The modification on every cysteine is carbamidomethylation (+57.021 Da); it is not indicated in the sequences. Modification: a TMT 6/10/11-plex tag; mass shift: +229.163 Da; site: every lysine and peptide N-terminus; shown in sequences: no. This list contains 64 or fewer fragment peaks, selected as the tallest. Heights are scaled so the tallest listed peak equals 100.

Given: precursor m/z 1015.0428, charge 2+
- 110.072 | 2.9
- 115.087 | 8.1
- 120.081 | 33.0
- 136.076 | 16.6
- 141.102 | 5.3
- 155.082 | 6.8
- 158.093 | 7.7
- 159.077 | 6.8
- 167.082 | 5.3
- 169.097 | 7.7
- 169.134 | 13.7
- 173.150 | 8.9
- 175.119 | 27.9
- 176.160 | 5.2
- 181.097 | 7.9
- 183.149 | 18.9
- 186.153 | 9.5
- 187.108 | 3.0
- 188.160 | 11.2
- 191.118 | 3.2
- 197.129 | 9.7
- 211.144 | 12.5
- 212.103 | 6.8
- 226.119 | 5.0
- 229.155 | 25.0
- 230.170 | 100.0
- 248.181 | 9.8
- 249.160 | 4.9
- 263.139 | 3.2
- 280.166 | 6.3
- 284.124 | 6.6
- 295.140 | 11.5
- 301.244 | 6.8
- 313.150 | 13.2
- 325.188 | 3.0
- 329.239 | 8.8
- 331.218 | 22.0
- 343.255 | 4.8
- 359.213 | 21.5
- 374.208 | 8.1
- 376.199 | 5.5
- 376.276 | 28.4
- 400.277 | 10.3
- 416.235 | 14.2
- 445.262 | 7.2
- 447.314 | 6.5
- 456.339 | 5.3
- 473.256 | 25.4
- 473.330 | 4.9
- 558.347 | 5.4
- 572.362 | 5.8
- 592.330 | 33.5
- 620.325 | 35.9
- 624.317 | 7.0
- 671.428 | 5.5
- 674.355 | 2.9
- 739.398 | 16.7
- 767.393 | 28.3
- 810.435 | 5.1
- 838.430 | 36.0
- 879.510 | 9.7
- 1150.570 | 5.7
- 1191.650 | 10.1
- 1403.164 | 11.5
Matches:
1) EGGFFAPTNPIYLFAR [99%]
Modifications: only the fixed ones
Elemental formula: C95[13C]4H142N21[15N]O24
Calculated monoisotopic mass: 2028.0672 Da
Mass error: +1.9 ppm
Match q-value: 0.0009
Observed mass: 2028.071 Da
Stretches of unproven order: P7-N9, P10-A15
Peak annotations:
- imm. F, 120.081
- imm. Y, 136.076
- y1-17, 158.093
- y1, 175.119
- whole tag, 230.170
- internal-PTN-18, 295.140
- internal-PTN, 313.150
- internal-NPI, 325.188
- a1, 331.218
- b1, 359.213
- internal-PIY, 374.208
- y3-17, 376.199
- b2, 416.235
- a3, 445.262
- b3, 473.256
- a4, 592.330
- b4, 620.325
- a5, 739.398
- b5, 767.393
- a6, 810.435
- b6, 838.430
- y7, 879.510
- b9, 1150.570
- y10, 1191.650

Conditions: Derived from Emiliania huxleyi. Enzyme: trypsin. Acquisition: HCD on Q Exactive HF.